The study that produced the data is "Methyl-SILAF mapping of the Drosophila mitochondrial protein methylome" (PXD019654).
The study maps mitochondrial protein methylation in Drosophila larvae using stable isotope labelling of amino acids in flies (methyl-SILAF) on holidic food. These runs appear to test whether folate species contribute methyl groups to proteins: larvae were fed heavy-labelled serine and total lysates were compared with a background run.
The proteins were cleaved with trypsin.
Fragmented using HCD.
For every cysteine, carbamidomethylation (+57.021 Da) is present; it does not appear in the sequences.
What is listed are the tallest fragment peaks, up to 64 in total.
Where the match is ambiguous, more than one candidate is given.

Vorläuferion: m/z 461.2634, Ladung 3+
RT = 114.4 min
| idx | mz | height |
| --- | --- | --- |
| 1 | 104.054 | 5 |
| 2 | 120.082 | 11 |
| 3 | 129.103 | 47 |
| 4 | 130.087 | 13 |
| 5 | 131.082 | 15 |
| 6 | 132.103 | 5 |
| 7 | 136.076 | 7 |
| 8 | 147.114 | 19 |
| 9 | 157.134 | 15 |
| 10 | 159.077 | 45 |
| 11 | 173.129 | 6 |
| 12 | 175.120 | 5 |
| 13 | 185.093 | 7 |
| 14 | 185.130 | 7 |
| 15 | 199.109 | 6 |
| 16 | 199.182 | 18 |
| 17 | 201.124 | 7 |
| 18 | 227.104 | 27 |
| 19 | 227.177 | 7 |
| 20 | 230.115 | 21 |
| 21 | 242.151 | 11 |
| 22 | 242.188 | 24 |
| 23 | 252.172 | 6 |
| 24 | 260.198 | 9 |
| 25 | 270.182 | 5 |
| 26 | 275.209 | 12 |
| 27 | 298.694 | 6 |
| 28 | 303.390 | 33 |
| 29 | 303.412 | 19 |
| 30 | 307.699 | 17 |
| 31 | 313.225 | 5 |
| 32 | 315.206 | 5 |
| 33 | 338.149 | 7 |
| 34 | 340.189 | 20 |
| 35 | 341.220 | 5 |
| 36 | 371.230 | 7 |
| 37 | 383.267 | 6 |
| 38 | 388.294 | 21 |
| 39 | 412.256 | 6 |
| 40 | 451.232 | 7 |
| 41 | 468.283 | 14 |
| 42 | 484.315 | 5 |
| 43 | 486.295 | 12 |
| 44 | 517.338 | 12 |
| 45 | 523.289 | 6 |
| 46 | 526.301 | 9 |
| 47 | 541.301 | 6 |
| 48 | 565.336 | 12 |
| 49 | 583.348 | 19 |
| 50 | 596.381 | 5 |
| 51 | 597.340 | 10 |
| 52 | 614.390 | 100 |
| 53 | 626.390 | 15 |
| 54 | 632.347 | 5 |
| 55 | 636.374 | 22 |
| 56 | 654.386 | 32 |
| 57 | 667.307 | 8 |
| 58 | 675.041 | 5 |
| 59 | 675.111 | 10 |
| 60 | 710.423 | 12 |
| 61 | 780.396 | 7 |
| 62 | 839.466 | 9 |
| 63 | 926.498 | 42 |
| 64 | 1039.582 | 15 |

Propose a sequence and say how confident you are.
{"TGAIISELAHEIK": "high"}

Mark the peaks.
129.103: y1-H2O
130.087: y1-NH3
131.082: a2
147.114: y1
159.077: b2
230.115: b3
242.151: internal GAI
242.188: y2-H2O
260.198: y2
338.149: internal AHE
371.230: y3-H2O
451.232: internal ELAH
526.301: y4
597.340: y5
710.423: y6
839.466: y7
926.498: y8
1039.582: y9

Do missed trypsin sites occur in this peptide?
No missed sites.

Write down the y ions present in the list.
y1, y2, y4, y5, y6, y7, y8 and y9.

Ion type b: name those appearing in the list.
b2 and b3.

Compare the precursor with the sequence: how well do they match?
The mass error is +5.1 ppm, as the calculated m/z is 461.2610.